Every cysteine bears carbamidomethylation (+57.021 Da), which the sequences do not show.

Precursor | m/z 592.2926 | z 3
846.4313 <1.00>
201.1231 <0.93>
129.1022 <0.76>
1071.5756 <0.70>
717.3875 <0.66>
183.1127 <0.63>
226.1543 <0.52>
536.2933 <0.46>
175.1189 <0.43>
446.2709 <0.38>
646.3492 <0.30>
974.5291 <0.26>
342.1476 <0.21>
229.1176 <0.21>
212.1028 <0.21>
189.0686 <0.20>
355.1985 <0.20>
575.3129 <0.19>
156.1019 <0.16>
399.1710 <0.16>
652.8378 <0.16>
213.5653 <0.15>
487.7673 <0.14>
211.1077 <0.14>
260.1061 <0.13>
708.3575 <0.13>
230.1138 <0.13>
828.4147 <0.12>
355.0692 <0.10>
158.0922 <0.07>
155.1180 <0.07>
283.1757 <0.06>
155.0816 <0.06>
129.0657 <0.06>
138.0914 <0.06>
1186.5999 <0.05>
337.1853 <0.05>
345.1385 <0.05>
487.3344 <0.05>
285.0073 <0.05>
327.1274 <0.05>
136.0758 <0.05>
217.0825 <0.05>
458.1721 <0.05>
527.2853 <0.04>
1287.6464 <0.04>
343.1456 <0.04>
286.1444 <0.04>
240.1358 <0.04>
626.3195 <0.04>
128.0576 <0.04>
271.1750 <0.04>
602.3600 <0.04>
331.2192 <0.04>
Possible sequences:
  EVMGATDPKEAAEGTIR (prob. 99%)
Error: -0.4 ppm | Explained intensity: 75% | Bonds covered: 12 of 16 | Order not fixed by the main ion series: E1-V2, G4-A5, G14-I16
Fragment ions: 129.07: int. GA | 158.09: y1-NH3 | 175.12: y1 | 189.07: int. MG | 201.12: a2 | 211.11: b2-H2O | 212.10: int. GAT-H2O | 217.08: int. TD | 226.15: int. PK | 229.12: b2 | 230.11: int. GAT | 260.11: int. MGA | 271.18: y2-NH3 | 337.19: int. PKE-H2O | 342.15: b3-H2O | 345.14: int. GATD | 355.20: int. PKE | 399.17: b4-H2O | 446.27: y4 | 487.77: y9^2 | 527.29: y10-H2O^2 | 536.29: y10^2 | 575.31: y5 | 646.35: y6 | 708.36: y14^2 | 717.39: y7 | 828.41: y8-H2O | 846.43: y8 | 974.53: y9 | 1071.58: y10 | 1186.60: y11 | 1287.65: y12

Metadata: The sample under study is from Hyphomicrobium sp. MC8b. Digestion protease: trypsin. Spectrometer: Q Exactive HF.